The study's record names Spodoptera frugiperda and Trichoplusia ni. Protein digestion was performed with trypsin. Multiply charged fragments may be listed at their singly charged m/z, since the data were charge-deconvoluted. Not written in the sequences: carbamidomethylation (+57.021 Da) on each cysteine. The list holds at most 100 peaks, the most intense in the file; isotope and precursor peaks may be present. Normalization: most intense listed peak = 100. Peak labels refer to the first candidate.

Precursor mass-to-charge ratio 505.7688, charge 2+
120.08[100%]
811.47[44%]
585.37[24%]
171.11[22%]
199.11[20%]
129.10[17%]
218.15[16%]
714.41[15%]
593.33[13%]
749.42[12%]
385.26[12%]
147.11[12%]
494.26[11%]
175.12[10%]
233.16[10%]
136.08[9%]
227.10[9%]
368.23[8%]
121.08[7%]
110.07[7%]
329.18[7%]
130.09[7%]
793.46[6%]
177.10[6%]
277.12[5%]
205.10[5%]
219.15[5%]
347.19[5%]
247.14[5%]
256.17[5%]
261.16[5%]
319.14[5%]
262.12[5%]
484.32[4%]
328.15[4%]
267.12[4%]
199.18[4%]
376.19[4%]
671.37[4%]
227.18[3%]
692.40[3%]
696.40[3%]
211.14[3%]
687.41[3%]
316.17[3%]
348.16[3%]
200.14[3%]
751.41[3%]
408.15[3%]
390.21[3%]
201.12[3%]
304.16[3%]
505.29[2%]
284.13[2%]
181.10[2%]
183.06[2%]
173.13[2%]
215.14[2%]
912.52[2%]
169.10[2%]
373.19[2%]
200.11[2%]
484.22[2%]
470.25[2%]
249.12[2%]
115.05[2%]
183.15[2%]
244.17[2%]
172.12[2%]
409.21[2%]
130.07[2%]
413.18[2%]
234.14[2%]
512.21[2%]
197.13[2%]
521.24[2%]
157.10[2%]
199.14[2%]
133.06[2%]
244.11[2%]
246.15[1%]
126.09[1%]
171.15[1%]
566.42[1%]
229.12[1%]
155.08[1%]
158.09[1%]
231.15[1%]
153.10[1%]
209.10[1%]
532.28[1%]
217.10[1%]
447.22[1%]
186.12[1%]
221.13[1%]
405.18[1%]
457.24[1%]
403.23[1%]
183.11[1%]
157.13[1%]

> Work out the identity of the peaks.
ion	m/z
y(1)	147.11
y(2)	218.15
y(3)	347.19
y(4)	494.26
y(5)	593.33
y(6)	692.40
y(7)	749.42
b(2)	115.05
b(3)	262.12
b(4)	319.14
y(1)-H2O	129.10
y(1)-NH3	130.09
y(2)-H2O	200.14
y(2)-NH3	201.12
y(3)-H2O	329.18
b(3)-H2O	244.11
internal-GVV	256.17
internal-FGV	304.16
internal-FEA	348.16
internal-VFE	376.19
internal-FGVV	403.23
internal-VFEA	447.22
immonium F	120.08
immonium F 13C	121.08

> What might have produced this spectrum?
GGFGVVFEAK (0.99)

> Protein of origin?
non-specific serine/threonine protein kinase (LOC118278282, A0A9R0F0M2, Spodoptera frugiperda), residues 495 to 504 (other genes whose proteins hold it: 2).